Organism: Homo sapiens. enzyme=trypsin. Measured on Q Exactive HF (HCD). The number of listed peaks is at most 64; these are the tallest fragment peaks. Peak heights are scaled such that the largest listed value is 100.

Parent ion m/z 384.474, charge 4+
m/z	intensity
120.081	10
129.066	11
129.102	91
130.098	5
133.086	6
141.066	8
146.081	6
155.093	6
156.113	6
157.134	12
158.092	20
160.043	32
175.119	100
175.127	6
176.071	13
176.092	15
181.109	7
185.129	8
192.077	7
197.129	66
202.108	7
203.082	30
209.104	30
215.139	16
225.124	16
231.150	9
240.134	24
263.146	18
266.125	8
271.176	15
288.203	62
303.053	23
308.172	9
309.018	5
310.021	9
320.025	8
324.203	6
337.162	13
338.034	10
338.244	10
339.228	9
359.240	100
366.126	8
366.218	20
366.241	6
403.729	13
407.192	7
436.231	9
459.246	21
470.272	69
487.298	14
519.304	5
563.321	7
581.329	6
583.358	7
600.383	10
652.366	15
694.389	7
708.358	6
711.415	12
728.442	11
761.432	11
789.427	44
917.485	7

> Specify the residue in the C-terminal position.
Arginine, R.

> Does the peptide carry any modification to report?
No modification to report.

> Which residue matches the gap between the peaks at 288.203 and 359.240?
Observed 71.037, residue mass 71.037, matched to alanine (A).

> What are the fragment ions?
157.134 [int. AL-28], 158.092 [y_1-17], 175.119 [y_1], 181.109 [int. AH-28], 185.129 [int. AL], 209.104 [int. AH], 215.139 [a_2], 225.124 [b_2-18], 266.125 [int. HQ], 271.176 [y_2-17], 288.203 [y_2], 308.172 [int. VAH], 337.162 [int. AHQ], 359.240 [y_3], 436.231 [int. VAHQ], 459.246 [b_8-18(2+)], 470.272 [y_4-17], 487.298 [y_4], 581.329 [b_5-18], 583.358 [y_5-17], 600.383 [y_5], 652.366 [b_6-18], 711.415 [y_6-17], 728.442 [y_6], 789.427 [b_7-18], 917.485 [b_8-18]

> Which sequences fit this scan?
ELEKVAHQLQALR
Est. probability: 99%

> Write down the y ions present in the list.
y1, y2, y3, y4, y5 and y6.

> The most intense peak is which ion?
That peak, m/z 175.119, is y_1: the last residue (R), charge 1+.

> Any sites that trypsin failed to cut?
Total missed: 1 (after K4).

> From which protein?
Chromogranin-A (CHGA, P10645), residues 443 to 455.